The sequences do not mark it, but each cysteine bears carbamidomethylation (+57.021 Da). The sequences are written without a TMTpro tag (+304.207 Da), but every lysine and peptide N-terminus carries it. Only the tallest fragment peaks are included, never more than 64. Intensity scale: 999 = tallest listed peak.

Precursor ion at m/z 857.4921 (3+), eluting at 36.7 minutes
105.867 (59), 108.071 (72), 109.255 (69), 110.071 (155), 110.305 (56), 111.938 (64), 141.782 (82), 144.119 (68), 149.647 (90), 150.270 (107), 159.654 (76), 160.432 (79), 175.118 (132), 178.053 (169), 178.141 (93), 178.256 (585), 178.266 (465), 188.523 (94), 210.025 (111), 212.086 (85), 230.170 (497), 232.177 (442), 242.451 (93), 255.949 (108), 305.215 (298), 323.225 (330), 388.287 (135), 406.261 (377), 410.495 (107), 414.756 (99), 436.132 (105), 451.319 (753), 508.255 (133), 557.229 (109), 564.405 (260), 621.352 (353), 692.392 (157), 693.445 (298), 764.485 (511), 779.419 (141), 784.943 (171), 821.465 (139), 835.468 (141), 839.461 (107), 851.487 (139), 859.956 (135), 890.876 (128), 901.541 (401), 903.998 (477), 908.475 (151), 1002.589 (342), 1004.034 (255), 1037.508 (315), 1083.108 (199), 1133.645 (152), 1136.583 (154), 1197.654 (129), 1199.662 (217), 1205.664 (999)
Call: TSQASEEVKTHAEIK
Match probability: 99%
Chemical formula: C93[13C]21H191N23[15N]6O36; Theoretical neutral mass: 2569.4533 Da; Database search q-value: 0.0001; Protein: Titin (Ttn, A2ASS6); Location: 34817-34831; Protein's organism: Mus musculus
Fragment matches:
105.867 (59) ?, 108.071 (72) ?, 109.255 (69) ?, 110.071 (155) Imm-H, 110.305 (56) ?, 111.938 (64) ?, 141.782 (82) ?, 144.119 (68) ?, 149.647 (90) ?, 150.270 (107) ?, 159.654 (76) ?, 160.432 (79) ?, 175.118 (132) ?, 178.053 (169) ?, 178.141 (93) ?, 178.256 (585) ?, 178.266 (465) ?, 188.523 (94) ?, 210.025 (111) ?, 212.086 (85) ?, 230.170 (497) ?, 232.177 (442) ?, 242.451 (93) ?, 255.949 (108) ?, 305.215 (298) whole tag, 323.225 (330) ?, 388.287 (135) ?, 406.261 (377) b1, 410.495 (107) ?, 414.756 (99) ?, 436.132 (105) ?, 451.319 (753) y1, 508.255 (133) ?, 557.229 (109) ?, 564.405 (260) y2, 621.352 (353) b3, 692.392 (157) b4, 693.445 (298) y3, 764.485 (511) y4, 779.419 (141) b5, 784.943 (171) b9++, 821.465 (139) ?, 835.468 (141) b10++, 839.461 (107) ?, 851.487 (139) p-H2O+++, 859.956 (135) ?, 890.876 (128) ?, 901.541 (401) y5, 903.998 (477) b11++, 908.475 (151) b6, 1002.589 (342) y6, 1004.034 (255) b13++, 1037.508 (315) b7, 1083.108 (199) y14++, 1133.645 (152) ?, 1136.583 (154) b8, 1197.654 (129) ?, 1199.662 (217) ?, 1205.664 (999) ?

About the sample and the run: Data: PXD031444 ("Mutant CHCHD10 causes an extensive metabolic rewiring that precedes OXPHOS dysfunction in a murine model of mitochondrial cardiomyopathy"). Species of origin: Mus musculus. Sample conditions: material: heart. The sample was digested using trypsin. The spectra come from Orbitrap Fusion Lumos, and fragmentation was by HCD.